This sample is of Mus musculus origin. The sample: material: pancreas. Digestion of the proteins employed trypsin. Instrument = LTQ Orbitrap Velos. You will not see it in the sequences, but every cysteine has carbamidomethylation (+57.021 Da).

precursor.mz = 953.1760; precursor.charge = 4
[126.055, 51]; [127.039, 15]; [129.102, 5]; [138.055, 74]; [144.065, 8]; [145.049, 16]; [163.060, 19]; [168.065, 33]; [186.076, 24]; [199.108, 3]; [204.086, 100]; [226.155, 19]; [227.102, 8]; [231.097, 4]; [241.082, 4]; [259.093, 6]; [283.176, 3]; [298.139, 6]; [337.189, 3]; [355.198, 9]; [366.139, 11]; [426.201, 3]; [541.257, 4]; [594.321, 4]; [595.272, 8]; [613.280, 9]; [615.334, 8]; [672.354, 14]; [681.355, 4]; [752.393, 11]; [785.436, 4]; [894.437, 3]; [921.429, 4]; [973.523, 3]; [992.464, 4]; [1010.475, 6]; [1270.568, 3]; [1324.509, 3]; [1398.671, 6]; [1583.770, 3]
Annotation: none made
Best candidate: no confident match
Observed mass: 3808.675 Da